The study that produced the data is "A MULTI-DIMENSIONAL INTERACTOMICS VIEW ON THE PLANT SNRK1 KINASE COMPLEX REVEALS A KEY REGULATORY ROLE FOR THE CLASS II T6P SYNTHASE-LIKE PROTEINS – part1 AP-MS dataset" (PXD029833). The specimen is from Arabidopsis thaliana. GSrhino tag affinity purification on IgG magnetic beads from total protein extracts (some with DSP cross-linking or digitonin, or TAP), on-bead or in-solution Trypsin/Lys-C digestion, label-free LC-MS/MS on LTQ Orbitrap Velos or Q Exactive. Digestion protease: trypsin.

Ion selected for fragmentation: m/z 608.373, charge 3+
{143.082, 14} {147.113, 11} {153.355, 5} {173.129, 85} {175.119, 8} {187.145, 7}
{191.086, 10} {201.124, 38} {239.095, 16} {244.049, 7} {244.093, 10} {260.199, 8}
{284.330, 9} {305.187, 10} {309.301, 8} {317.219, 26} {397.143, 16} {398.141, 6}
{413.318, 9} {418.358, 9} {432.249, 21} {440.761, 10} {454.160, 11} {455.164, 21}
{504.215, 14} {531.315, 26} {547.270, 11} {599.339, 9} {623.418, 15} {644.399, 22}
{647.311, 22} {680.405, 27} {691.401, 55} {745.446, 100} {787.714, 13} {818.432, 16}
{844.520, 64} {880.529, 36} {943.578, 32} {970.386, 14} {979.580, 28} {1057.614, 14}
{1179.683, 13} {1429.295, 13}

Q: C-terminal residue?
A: Lysine (K)

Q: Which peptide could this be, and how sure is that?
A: {"SIIKPQVNVVTIVDGLK": 0.99}

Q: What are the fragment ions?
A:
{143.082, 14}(?) {147.113, 11}(y1) {153.355, 5}(?) {173.129, 85}(a2) {175.119, 8}(?) {187.145, 7}(?)
{191.086, 10}(?) {201.124, 38}(b2) {239.095, 16}(?) {244.049, 7}(?) {244.093, 10}(?) {260.199, 8}(y2)
{284.330, 9}(?) {305.187, 10}(?) {309.301, 8}(?) {317.219, 26}(y3) {397.143, 16}(?) {398.141, 6}(?)
{413.318, 9}(?) {418.358, 9}(?) {432.249, 21}(y4) {440.761, 10}(b8++) {454.160, 11}(?) {455.164, 21}(?)
{504.215, 14}(?) {531.315, 26}(y5) {547.270, 11}(?) {599.339, 9}(?) {623.418, 15}(?) {644.399, 22}(y6)
{647.311, 22}(?) {680.405, 27}(?) {691.401, 55}(y13++) {745.446, 100}(y7) {787.714, 13}(?) {818.432, 16}(?)
{844.520, 64}(y8) {880.529, 36}(b8) {943.578, 32}(y9) {970.386, 14}(?) {979.580, 28}(b9) {1057.614, 14}(y10)
{1179.683, 13}(?) {1429.295, 13}(?)

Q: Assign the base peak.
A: m/z 745.446 corresponds to y7, i.e. the last 7 residues (TIVDGLK), charge 1+.

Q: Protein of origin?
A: EH domain-containing protein 2 (EHD2, B3LF48), residues 149 to 165; the same sequence is also encoded elsewhere (other genes: 4).

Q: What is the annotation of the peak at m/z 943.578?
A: At m/z 943.578 the ion is y9, which denotes the last 9 residues (VVTIVDGLK), charge 1+.

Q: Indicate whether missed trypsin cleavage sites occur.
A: Missed cleavages: none.